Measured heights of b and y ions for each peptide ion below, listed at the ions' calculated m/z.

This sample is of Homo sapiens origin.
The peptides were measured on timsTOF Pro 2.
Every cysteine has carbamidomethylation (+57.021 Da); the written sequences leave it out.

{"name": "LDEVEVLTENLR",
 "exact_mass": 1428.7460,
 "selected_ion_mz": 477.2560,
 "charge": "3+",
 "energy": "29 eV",
 "MZ": [745.420, 685.340, 632.336, 531.289, 457.229, 229.118],
 "height": [43, 53, 29, 61, 100, 53],
 "assignment": ["y6", "b6", "y5", "y4", "b4", "b2"]}

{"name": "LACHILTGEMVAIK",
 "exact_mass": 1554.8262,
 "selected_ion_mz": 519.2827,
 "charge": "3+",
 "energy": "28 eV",
 "MZ": [961.539, 866.455, 848.455, 747.407, 690.385, 686.360, 595.302, 498.253, 482.218, 433.731, 345.159],
 "height": [34, 24, 3, 39, 35, 64, 16, 63, 15, 100, 35],
 "assignment": ["y9", "b8", "y8", "y7", "y6", "y12++", "b5", "b9++", "b4", "b8++", "b3"]}

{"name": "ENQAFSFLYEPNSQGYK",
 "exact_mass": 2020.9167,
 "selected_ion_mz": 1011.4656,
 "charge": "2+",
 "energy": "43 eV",
 "MZ": [1650.780, 1579.743, 1432.674, 1345.642, 1229.547, 1198.574, 1100.505, 1085.490, 937.441, 922.427, 824.357, 793.384, 696.331, 677.289, 590.257, 582.288, 495.256, 443.188, 372.151, 367.198],
 "height": [9, 16, 9, 16, 14, 27, 11, 30, 12, 75, 48, 100, 12, 22, 29, 13, 9, 66, 48, 15],
 "assignment": ["y14", "y13", "y12", "y11", "b10", "y10", "b9", "y9", "b8", "y8", "b7", "y7", "y6", "b6", "b5", "y5", "y4", "b4", "b3", "y3"]}